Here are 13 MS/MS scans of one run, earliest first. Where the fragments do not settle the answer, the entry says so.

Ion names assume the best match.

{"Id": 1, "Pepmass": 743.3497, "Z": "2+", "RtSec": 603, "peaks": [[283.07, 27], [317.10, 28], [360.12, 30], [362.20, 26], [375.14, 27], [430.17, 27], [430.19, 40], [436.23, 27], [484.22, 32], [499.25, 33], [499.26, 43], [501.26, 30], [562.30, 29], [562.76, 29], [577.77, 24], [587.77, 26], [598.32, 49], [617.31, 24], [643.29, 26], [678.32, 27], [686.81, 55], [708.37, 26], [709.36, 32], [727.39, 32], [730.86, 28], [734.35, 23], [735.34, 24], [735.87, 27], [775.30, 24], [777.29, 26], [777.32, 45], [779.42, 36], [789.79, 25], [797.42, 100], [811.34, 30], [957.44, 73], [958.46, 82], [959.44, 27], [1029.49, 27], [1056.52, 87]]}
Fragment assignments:
mz,ion
362.20,y3 +SQK
499.26,y4 +H
598.32,y5 +V
797.42,y7 +AQ
957.44,y8 +C[Carbamidomethyl]
1056.52,y9 +V
643.29,y11++ +ND
686.81,y12++ +S
430.19,b4
562.76,b10++
708.37,y6-H2O
709.36,y6-NH3
779.42,y7-H2O
734.35,parent-H2O++
Best candidate: ISNDVC[Carbamidomethyl]AQVHSQK
Confidence: high, 99%
Formula: C60H100N20O22S; Share of listed intensity explained: 45%; Peptide ends: one end was not made by the enzyme

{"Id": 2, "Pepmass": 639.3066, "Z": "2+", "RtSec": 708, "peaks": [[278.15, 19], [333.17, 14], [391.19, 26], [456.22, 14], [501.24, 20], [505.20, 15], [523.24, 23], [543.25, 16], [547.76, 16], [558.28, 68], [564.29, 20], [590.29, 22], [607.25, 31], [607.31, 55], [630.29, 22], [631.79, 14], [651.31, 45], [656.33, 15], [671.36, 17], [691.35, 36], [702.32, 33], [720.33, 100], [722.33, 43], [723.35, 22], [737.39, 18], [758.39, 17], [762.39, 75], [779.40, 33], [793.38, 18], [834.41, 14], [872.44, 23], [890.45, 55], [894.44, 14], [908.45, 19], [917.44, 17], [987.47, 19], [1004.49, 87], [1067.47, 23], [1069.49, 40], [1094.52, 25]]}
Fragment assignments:
mz,ion
333.17,y3 +GEK
558.28,y5 +PQ
671.36,y6 +L
391.19,b3 +QVY
607.25,b5 +M[Oxidation]S[Dehydrated]
720.33,b6 +L
723.35,y7-NH3
656.33,b6-CH4SO
702.32,b6-H2O
607.31,parent-CH4SO++
630.29,parent-H2O++
Best candidate: QVYM[Oxidation]S[Dehydrated]LPQGEK
Confidence: very low, 30%
Alternative assignments: none of these - medium, 70%

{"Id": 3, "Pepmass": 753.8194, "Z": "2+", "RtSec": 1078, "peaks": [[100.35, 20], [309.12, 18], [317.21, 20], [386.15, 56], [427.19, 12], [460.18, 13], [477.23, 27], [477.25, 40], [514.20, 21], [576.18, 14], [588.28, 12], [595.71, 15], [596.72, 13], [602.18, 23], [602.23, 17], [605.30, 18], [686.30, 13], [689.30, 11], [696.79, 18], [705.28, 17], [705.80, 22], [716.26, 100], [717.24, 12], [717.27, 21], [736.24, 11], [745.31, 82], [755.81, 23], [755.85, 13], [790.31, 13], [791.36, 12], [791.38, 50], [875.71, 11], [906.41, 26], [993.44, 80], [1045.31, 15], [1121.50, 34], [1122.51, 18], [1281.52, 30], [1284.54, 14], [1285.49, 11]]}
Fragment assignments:
mz,ion
317.21,y3 +LGK
477.25,y4 +C[Carbamidomethyl]
605.30,y5 +Q
791.38,y6 +W
906.41,y7 +D
993.44,y8 +S
1121.50,y9 +Q
1281.52,y10 +C[Carbamidomethyl]
386.15,b3 +PQC[Carbamidomethyl]
514.20,b4 +Q
716.26,b6 +SD
588.28,y5-NH3
696.79,y11-NH3++
1285.49,b10-H2O
745.31,parent-NH3++
Best candidate: PQC[Carbamidomethyl]QSDWQC[Carbamidomethyl]LGK
Confidence: high, 99%
Formula: C62H95N19O21S2; Share of listed intensity explained: 60%

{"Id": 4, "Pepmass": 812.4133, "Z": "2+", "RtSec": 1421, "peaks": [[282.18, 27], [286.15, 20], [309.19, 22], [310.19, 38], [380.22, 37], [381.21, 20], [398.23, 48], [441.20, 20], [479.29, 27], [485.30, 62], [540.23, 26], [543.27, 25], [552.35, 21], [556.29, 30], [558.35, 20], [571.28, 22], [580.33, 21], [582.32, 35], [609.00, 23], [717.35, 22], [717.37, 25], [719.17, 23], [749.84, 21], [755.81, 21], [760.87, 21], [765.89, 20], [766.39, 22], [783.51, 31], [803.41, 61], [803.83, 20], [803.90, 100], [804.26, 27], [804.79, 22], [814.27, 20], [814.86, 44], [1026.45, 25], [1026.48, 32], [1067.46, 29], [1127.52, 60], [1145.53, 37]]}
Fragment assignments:
mz,ion
485.30,y5
582.32,y6 +D[Dehydrated]
1026.48,y11
1127.52,y12 +T
398.23,b4
309.19,b3-H2O
380.22,b4-H2O
381.21,b4-NH3
479.29,b5-H2O
580.33,b6-H2O
803.41,parent-H2O++
803.90,parent-NH3++
282.18,int. PAL
Best candidate: QVVAVTGDGTND[Dehydrated]GPALK
Confidence: very low, 25%
Alternative assignments: QVVAVTGDGT[Dehydrated]NDGPALK - very low, 10%; QVVAVTGD[Dehydrated]GTNDGPALK - very low, 5%; none of these - low, 60%
Same sequence; the site is what is uncertain.

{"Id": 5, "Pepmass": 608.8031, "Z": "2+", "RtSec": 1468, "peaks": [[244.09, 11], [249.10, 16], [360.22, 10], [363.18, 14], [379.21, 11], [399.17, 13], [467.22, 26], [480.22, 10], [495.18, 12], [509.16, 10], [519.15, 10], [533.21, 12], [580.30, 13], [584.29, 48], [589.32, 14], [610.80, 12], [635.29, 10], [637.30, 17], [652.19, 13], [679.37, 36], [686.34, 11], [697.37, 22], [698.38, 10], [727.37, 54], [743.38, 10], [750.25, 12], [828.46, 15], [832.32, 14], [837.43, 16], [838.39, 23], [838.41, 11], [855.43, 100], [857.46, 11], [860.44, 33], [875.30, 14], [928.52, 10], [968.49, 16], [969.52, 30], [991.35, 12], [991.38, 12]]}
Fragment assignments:
mz,ion
467.22,y3 +YER
580.30,y4 +L
727.37,y5 +F
855.43,y6 +Q
249.10,b2 +[Glu->pyro-Glu]-EH
637.30,b5 +IQF
837.43,y6-H2O
838.41,y6-NH3
Best candidate: [Glu->pyro-Glu]-EHIQFLYER
Confidence: medium, 65%
Alternative assignments: none of these - very low, 35%

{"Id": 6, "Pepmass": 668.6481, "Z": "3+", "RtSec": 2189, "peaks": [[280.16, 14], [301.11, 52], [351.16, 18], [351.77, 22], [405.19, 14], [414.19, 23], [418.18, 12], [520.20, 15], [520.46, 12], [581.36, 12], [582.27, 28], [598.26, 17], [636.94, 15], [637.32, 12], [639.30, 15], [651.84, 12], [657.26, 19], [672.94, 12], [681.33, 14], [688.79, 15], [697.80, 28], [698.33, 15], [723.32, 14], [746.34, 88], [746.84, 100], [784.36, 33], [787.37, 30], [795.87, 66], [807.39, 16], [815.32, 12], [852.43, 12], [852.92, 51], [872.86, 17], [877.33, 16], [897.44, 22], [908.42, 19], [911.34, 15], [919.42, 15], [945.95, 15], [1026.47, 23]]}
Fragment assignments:
mz,ion
598.26,y4
784.36,y6 +SV
897.44,y7 +I
1026.47,y8 +E
582.27,y9++ +H
639.30,y10++ +N
746.34,y12++ +VD
795.87,y13++ +V
301.11,b3 +N[Deamidated]GQ
414.19,b4 +L
787.37,y13-NH3++
746.84,y12++ isotope
Best candidate: N[Deamidated]GQLVVDNHEISVYQC[Carbamidomethyl]K
Confidence: fairly high, 90%
Alternative assignments: NGQ[Deamidated]LVVDNHEISVYQC[Carbamidomethyl]K - very low, 5%
Same sequence; the site is what is uncertain.
Formula: C85H134N24O30S; Share of listed intensity explained: 52%

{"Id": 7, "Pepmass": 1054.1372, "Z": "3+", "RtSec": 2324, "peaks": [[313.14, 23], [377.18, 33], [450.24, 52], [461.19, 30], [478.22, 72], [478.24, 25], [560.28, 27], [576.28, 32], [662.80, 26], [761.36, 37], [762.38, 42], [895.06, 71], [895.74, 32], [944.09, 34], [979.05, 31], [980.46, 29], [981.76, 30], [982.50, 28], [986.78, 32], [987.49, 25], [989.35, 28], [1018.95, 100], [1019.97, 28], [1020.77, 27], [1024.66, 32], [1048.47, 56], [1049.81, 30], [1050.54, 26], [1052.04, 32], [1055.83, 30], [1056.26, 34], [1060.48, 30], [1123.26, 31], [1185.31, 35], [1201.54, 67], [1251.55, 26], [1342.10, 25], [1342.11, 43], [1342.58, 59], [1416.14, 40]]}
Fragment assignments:
mz,ion
662.80,y13++
1018.95,y20++
1342.11,y26++
986.78,y28+++ +QF
478.22,b4
450.24,a4
1048.47,parent-NH3+++
Best candidate: TTQFPSVYAEPGAEQTEAVGDSSS[Phospho]KPATPK
Confidence: very low, 15%
Alternative assignments: TTQFPSVYAEPGAEQTEAVGDSS[Phospho]SKPATPK - very low, 10%; TTQFPSVYAEPGAEQTEAVGDSSSKPAT[Phospho]PK - very low, 10%; TTQFPSVYAEPGAEQTEAVGDS[Phospho]SSKPATPK - very low, 10%; none of these - low, 55%
Same sequence; the site is what is uncertain.

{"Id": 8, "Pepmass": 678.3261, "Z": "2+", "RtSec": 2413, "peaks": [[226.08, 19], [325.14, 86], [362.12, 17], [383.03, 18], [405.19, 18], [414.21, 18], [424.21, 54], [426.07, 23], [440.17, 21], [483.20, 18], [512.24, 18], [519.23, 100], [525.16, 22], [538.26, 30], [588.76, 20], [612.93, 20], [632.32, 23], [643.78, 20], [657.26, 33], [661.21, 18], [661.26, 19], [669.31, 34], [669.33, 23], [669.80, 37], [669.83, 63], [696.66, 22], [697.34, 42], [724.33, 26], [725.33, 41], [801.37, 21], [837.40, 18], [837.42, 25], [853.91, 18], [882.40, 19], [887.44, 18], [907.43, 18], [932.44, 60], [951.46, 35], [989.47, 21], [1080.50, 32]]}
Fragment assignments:
mz,ion
405.19,y3 +EEK
519.23,y4 +N
632.32,y5 +L
932.44,y7 +NW
226.08,b2 +QD[Dehydrated]
325.14,b3 +V
424.21,b4 +V
538.26,b5 +N
724.33,b6 +W
837.42,b7 +L
951.46,b8 +N
1080.50,b9 +E
801.37,y6-NH3
669.33,parent-H2O++
669.83,parent-NH3++
Best candidate: QD[Dehydrated]VVNWLNEEK
Confidence: fairly high, 85%
Alternative assignments: none of these - very low, 15%
Formula: C60H90N16O20; Share of listed intensity explained: 52%

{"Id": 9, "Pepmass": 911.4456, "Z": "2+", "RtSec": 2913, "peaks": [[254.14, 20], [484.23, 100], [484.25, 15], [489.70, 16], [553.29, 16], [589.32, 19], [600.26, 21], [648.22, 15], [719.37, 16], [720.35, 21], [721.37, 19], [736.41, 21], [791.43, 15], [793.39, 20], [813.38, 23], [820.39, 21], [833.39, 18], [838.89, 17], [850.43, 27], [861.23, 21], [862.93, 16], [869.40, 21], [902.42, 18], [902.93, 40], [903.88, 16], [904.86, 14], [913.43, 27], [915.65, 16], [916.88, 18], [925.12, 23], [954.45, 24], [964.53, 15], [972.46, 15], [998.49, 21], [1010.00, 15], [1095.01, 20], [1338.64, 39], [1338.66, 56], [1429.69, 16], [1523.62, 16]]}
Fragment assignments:
mz,ion
589.32,y5
736.41,y6 +F
850.43,y7 +N
1338.66,y11
720.35,y12++ +T
813.38,y14++ +GE
862.93,y15++ +V
254.14,b3 +PVG
484.25,b5 +ET
972.46,b9
719.37,y6-NH3
954.45,b9-H2O
902.93,parent-NH3++
Best candidate: PVGETPDYINFNNITK
Confidence: fairly high, 85%
Alternative assignments: none of these - very low, 15%
Formula: C82H124N20O27; Share of listed intensity explained: 35%

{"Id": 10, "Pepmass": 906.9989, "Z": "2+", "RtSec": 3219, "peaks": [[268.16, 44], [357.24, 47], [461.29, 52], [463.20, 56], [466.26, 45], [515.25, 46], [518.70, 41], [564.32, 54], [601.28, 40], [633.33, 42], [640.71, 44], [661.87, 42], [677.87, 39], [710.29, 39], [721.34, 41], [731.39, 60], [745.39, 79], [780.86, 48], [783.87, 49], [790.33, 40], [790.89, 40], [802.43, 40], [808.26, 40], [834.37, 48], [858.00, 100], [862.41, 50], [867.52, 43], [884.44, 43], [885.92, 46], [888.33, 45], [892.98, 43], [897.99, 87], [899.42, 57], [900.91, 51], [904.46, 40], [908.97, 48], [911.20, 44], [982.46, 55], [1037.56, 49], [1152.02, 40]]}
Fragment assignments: none
Best candidate: not identified

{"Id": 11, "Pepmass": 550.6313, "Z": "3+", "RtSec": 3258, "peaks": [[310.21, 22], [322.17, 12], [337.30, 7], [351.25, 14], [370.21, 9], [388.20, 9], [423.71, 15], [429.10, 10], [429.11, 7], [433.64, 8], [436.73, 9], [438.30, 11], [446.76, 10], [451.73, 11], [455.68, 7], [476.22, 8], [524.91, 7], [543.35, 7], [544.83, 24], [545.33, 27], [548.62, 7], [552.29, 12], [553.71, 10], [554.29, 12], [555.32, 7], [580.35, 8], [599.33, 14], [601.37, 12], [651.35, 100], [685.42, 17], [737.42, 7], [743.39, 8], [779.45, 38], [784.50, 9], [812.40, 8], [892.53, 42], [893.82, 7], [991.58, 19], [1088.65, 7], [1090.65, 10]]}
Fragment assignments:
mz,ion
554.29,y4
651.35,y5 +P
779.45,y6 +K
892.53,y7 +L
446.76,y7++
991.58,y8 +V
1088.65,y9 +P
544.83,y9++
601.37,y10++ +L
310.21,int. LPV
438.30,int. PVLK
545.33,y9++ isotope
Best candidate: DDAFLPVLKPHLER
Confidence: fairly high, 90%
Formula: C76H120N20O21; Share of listed intensity explained: 55%; Peptide ends: one end was not made by the enzyme

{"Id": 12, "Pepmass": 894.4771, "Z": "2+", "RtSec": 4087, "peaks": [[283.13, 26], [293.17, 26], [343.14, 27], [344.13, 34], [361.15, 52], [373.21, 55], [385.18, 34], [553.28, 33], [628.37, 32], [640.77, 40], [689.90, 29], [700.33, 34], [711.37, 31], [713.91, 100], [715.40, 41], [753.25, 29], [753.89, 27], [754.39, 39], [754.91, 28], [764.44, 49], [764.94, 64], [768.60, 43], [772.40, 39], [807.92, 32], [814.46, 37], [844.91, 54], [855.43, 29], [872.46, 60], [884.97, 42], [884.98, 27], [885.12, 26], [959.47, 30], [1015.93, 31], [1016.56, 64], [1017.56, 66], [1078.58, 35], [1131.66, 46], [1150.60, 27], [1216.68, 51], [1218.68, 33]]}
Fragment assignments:
mz,ion
373.21,y3 +TPR
628.37,y6 +AIA
715.40,y7 +S
1016.56,y10 +STL
1216.68,y12 +SL
713.91,y14++ +PI
764.44,y15++ +T
361.15,b3 +MQT
959.47,b9
343.14,b3-H2O
344.13,b3-NH3
553.28,b5-H2O
884.98,parent-H2O++
764.94,y15++ isotope
1017.56,y10 isotope
Best candidate: MQTPISLSTLSAIATPR with an M+1 precursor
Confidence: fairly high, 90%
Formula: C77H135N21O25S; Share of listed intensity explained: 45%

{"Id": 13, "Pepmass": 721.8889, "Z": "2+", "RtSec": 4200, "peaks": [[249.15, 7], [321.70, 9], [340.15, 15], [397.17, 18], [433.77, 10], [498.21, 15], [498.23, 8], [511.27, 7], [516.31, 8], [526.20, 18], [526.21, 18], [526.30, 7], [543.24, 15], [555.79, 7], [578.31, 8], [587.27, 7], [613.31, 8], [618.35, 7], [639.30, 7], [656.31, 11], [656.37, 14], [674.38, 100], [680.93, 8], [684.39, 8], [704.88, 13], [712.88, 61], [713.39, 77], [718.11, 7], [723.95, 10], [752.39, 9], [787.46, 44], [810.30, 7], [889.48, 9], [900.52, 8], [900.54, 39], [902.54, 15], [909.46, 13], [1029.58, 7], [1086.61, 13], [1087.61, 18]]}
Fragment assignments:
mz,ion
516.31,y5
674.38,y7 +GT
787.46,y8 +I
900.54,y9 +L
1029.58,y10 +E
1086.61,y11 +G
543.24,b5
656.31,b6 +L
656.37,y7-H2O
340.15,b3-NH3
397.17,b4-NH3
526.21,b5-NH3
639.30,b6-NH3
752.39,b7-NH3
909.46,b9-H2O
712.88,parent-H2O++
713.39,parent-NH3++
Best candidate: QN[Deamidated]LGELIGTLNAAK
Confidence: fairly high, 90%
Formula: C62H107N17O22; Share of listed intensity explained: 68%

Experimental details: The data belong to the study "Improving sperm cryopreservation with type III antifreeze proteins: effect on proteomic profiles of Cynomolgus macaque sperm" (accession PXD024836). The study asks how antifreeze protein III (AFP III) protects cynomolgus macaque sperm during cryopreservation. Sperm proteomes of three groups were compared: fresh sperm, sperm frozen-thawed without AFP III, and sperm frozen-thawed with 0.1 µg/ml AFP III. The sample: organism: Macaca fascicularis; material: sperm. Digestion was done with trypsin. For these measurements the instrument was timsTOF Pro.